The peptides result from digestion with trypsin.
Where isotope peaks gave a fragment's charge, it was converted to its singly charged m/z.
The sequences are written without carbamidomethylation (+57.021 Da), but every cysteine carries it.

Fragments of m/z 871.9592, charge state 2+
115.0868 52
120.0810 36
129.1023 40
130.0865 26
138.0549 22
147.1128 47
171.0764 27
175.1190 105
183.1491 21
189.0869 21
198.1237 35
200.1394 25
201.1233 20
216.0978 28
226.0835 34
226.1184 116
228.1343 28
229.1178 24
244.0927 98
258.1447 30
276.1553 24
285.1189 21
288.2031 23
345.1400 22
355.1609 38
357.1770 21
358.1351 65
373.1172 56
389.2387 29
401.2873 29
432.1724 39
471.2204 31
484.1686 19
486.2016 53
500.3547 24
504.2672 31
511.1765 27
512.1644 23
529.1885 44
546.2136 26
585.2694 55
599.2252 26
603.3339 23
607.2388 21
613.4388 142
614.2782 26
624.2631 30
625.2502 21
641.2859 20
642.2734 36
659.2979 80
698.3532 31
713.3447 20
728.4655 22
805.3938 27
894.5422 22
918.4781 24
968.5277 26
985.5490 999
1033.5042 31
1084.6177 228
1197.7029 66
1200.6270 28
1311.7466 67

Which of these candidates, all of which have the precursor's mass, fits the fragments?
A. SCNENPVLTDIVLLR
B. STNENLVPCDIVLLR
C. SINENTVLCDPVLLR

B
Matches (b and y ions) = 6 for A, 14 for B and 8 for C.

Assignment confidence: confident
Assigned peaks: b2-H2O (171.0764) | y1 (175.1190) | b2 (189.0869) | int. NL-CO (200.1394) | int. DI-CO (201.1233) | int. TN (216.0978) | int. NE-H2O (226.0835) | int. NL (228.1343) | int. DI (229.1178) | int. NE (244.0927) | b3-H2O (285.1189) | y2 (288.2031) | int. TNE (345.1400) | int. ENL (357.1770) | int. NEN (358.1351) | int. PCD (373.1172) | y3 (401.2873) | b4 (432.1724) | int. NENL (471.2204) | int. PCDI (486.2016) | y4 (500.3547) | b5-NH3 (529.1885) | b5 (546.2136) | int. PCDIV (585.2694) | y5 (613.4388) | b6-H2O (641.2859) | b6-NH3 (642.2734) | b6 (659.2979) | int. PCDIVL (698.3532) | y6 (728.4655) | y8-NH3 (968.5277) | y8 (985.5490) | y9 (1084.6177) | y10 (1197.7029) | y11 (1311.7466)